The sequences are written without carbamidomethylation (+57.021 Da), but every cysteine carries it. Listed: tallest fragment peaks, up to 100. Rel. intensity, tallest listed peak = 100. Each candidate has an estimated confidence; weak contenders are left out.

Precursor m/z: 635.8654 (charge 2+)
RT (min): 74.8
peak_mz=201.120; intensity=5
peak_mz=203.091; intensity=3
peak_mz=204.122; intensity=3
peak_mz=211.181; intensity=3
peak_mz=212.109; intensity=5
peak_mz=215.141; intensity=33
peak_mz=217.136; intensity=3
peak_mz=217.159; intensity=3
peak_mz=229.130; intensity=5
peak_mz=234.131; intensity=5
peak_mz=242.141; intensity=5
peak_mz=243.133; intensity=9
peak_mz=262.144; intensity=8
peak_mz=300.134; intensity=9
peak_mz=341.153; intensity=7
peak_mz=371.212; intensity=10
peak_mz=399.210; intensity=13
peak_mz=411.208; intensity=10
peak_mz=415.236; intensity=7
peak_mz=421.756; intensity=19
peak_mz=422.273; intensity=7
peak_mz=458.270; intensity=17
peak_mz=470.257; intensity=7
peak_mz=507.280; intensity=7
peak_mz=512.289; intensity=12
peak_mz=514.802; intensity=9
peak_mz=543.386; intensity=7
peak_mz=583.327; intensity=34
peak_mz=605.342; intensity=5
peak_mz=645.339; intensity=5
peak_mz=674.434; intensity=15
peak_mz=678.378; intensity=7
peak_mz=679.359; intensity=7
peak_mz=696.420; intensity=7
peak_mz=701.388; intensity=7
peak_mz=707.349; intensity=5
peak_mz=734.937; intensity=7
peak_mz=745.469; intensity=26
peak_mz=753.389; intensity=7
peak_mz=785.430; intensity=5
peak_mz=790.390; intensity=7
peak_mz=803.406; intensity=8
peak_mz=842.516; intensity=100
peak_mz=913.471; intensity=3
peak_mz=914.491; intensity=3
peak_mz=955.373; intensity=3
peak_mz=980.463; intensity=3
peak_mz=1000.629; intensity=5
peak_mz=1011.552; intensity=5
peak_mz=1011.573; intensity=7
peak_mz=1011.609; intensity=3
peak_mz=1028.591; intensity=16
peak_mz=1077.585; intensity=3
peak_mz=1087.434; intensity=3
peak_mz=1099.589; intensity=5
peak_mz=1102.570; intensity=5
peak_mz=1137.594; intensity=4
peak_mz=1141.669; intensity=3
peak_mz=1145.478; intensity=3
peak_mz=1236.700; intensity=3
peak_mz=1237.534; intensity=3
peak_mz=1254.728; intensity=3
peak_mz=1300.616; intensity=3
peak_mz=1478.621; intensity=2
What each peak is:
- y5, 543.386
- y6 +M, 674.434
- y7 +A, 745.469
- y8 +P, 842.516
- y8²⁺, 421.756
- y9 +W, 1028.591
- y9²⁺, 514.802
- y10 +L, 1141.669
- b2 +EL, 243.133
- b9, 1011.552
- y9-NH3, 1011.573
- b3-H2O, 411.208
- a2, 215.141
- int. AMVL, 415.236
- int. PAMVL, 512.289
- int. PAMVLA, 583.327
Putative IDs: {"ELWPAMVLAIK": 0.99}
Molecular formula: C61H99N13O14S; Calculated mass: 1269.7155 Da; Error: +0.6 ppm; Backbone bonds with an ion: 7 of 10; Order taken from the database: V7-A9, I10-K11

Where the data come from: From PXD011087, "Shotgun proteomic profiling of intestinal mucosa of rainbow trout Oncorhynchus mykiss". Origin (species): Oncorhynchus mykiss. Conditions of this sample: material: posterior intestinal mucosa; treatment: Yersinia ruckeri biotype 2 (A7959-11) bath exposure; time: 3 days post exposure; extract: FASP tryptic digest. Proteins were cut into peptides with trypsin. These spectra were measured on TripleTOF 5600.